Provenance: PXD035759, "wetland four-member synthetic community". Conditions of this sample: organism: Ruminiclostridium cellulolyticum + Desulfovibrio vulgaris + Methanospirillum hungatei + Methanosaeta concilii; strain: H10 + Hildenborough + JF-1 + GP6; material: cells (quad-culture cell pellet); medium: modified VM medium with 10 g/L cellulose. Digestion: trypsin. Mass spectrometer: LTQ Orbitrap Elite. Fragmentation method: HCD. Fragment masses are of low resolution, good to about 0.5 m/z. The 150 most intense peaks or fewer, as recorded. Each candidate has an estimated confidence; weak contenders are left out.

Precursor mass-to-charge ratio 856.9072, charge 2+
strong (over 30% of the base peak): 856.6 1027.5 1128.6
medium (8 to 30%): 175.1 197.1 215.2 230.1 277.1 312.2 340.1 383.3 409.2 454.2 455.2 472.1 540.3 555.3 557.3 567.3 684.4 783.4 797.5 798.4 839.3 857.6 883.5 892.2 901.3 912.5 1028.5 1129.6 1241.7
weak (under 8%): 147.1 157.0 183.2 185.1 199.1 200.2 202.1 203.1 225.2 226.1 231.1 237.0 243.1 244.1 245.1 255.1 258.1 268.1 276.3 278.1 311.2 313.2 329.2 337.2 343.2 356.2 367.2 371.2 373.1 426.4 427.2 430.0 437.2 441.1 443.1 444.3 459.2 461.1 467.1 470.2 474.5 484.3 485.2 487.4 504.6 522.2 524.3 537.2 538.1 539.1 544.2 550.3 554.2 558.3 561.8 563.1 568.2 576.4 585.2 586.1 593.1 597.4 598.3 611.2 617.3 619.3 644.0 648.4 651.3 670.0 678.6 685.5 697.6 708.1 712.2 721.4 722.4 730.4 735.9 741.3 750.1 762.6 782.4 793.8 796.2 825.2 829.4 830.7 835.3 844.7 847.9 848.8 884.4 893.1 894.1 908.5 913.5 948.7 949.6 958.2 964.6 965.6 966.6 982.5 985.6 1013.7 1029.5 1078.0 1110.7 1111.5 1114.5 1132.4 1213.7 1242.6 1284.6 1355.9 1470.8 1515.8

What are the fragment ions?
y1 = 175.1; y2 = 312.2; y3 = 383.3; y5 = 555.3; y6 = 684.4; y7 = 797.5; y8 = 912.5; y9 = 1027.5; y10 = 1128.6; y11 = 1241.7; y13 = 1470.8; b2 = 243.1; b4 = 472.1; b5 = 585.2; y10-NH3 = 1111.5; b2-H2O = 225.2; b3-H2O = 340.1; b5-H2O = 567.3; b7-H2O = 783.4; a2 = 215.2; a5 = 557.3; b4-H2O or y4 = 454.2; y6 13C = 685.5; y7 13C = 798.4; y8 13C = 913.5; y9 13C = 1028.5; y10 13C = 1129.6

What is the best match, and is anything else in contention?
ELDNITDDIETAAHR, very strong, 99%

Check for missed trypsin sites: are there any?
The peptide contains none.

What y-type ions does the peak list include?
y1, y2, y3, y5, y6, y7, y8, y9, y10, y11 and y13.

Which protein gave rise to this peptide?
Phosphate transport regulator (Ccel_2118, B8I430, Ruminiclostridium cellulolyticum), residues 83 to 97.

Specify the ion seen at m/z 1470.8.
Ion: y13. m/z: 1470.8. Corresponds to the last 13 residues (DNITDDIETAAHR), charge 1+.